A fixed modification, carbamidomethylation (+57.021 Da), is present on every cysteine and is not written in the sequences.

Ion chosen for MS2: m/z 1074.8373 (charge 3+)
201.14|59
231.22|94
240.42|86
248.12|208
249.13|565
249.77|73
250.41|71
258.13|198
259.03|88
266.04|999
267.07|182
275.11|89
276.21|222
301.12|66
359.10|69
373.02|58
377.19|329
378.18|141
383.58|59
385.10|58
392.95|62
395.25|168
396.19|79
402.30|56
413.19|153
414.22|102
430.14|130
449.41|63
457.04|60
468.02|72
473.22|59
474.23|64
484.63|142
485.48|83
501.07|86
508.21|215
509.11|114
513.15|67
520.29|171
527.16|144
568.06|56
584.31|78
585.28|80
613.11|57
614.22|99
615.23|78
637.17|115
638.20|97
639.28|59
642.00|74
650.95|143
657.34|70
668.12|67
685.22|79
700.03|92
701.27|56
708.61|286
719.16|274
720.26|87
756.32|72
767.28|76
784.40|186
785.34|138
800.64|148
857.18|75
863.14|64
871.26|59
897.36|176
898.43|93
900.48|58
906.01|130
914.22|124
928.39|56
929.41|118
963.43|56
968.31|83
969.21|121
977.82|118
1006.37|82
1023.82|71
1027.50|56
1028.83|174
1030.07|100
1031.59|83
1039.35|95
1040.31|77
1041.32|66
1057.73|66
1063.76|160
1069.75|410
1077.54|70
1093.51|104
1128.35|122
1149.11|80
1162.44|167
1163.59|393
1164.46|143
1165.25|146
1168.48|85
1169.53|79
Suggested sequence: HQFNGTVLAAEGGDILYHHSFGYAEMTEK [0.99]
PTMs: none
Formula: C144H208N38O45S
Theoretical neutral mass: 3221.4876 Da
Backbone bonds with an ion: 17 of 28
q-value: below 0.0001
From protein: Penicillin-binding protein 4* (pbpE, P32959)
Organism: Bacillus subtilis
Precursor neutral mass: 3221.490 Da
Order taken from the database: H1-Q2, G12-H19, S20-F21, Y23-A24, E28-K29
Assigned peaks:
b2-H2O: 248.12
b2-NH3: 249.13
y2-H2O: 258.13
b2: 266.04
y2: 276.21
y3-H2O: 359.10
y3: 377.19
a3: 385.10
b3-H2O: 395.25
b3: 413.19
y4: 508.21
b10^2+: 520.29
b4: 527.16
b5: 584.31
y5: 637.17
b6: 685.22
b7: 784.40
y7: 871.26
b8: 897.36
b8 isotope: 898.43
b25^3+: 906.01
y8: 928.39
b9: 968.31
b10: 1039.35
b10 isotope: 1040.31
y20^2+: 1128.35
y10: 1162.44
y21^2+: 1163.59
b11: 1168.48
b11 isotope: 1169.53

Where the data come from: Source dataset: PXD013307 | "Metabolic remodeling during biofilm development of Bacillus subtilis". The sample comes from Bacillus subtilis subsp. subtilis NCIB 3610 = ATCC 6051 = DSM 10. Experimental condition: strain: NCIB 3610; material: pellicle biofilm cells; time: 32 h. Enzymatic digestion was performed using trypsin. Fragmentation technique: HCD. Fragment tolerance: 0.5 m/z.